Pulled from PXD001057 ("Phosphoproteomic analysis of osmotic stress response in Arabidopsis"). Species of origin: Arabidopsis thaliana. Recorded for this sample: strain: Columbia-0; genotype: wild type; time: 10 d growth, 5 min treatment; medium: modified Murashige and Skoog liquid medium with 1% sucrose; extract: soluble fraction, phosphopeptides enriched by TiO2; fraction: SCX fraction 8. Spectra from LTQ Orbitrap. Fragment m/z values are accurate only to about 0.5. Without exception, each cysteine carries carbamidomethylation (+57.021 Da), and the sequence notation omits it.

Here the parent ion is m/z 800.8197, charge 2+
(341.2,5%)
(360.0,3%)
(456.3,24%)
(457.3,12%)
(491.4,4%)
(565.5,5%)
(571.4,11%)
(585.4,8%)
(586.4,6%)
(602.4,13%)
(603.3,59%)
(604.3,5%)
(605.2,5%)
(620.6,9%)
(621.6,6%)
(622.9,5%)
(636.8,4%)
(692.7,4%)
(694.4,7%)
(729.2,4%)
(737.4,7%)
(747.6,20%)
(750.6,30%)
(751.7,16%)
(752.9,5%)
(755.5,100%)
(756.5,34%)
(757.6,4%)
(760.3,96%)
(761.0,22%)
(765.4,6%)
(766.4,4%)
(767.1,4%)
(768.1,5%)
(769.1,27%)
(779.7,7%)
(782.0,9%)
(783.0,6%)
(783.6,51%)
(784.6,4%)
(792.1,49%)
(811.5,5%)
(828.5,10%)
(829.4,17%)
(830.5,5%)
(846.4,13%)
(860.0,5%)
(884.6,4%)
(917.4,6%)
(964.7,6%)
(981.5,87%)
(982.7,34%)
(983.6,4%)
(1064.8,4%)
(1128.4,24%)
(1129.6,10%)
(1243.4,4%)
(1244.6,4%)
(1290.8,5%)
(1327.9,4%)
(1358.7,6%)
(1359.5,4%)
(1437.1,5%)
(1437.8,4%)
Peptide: QNDDM[Oxidation]PEPSNYM[Oxidation]K, very strong
Modifications: oxidation on M5 and oxidation on M12; Molecular formula: C64H97N17O27S2; Calculated mass: 1599.6181 Da; Explained intensity: 52%; From protein: MLP-like protein 328 (MLP328, Q9ZVF3); Protein positions: 123-135; Species: Arabidopsis thaliana; Neutral mass: 1599.625 Da
Fragment ions: 755.5 y6, 981.5 y8, 603.3 b5-17, 792.1 p-18^2+, 756.5 y6 iso1, 982.7 y8 iso1, 456.3 b4-17, 829.4 b7-17, 846.4 b7, 602.4 b5-18, 457.3 y3, 571.4 y4, 828.5 b7-18, 737.4 y6-18, 1358.7 y11, 341.2 b3-17, 604.3 b5-17 iso1, 830.5 b7-17 iso1, 1359.5 y11 iso1, 491.4 y8^2+, 884.6 y7